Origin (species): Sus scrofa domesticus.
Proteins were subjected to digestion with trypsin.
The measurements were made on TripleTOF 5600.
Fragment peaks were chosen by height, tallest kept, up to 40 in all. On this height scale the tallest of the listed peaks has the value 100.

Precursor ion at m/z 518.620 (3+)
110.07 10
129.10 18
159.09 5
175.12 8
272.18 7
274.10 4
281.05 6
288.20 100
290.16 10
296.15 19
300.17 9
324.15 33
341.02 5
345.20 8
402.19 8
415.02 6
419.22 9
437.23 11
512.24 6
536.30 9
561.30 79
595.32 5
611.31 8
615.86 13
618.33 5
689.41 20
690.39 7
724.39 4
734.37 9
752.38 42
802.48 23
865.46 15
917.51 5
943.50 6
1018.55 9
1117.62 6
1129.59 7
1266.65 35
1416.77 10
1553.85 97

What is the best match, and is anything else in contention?
HWLVTDIKGTDIR, 0.99

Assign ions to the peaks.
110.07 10 immonium H
129.10 18 unassigned
159.09 5 immonium W
175.12 8 y1
272.18 7 internal-WL-CO
274.10 4 internal-GTD
281.05 6 unassigned
288.20 100 y2
290.16 10 unassigned
296.15 19 a2
300.17 9 internal-WL
324.15 33 b2
341.02 5 unassigned
345.20 8 y6²⁺
402.19 8 unassigned
415.02 6 unassigned
419.22 9 b3-H2O
437.23 11 b3
512.24 6 unassigned
536.30 9 b4
561.30 79 y5
595.32 5 unassigned
611.31 8 unassigned
615.86 13 y11²⁺
618.33 5 unassigned
689.41 20 y6
690.39 7 unassigned
724.39 4 unassigned
734.37 9 b6-H2O
752.38 42 b6
802.48 23 y7
865.46 15 b7
917.51 5 y8
943.50 6 unassigned
1018.55 9 y9
1117.62 6 y10
1129.59 7 unassigned
1266.65 35 b11
1416.77 10 y12
1553.85 97 p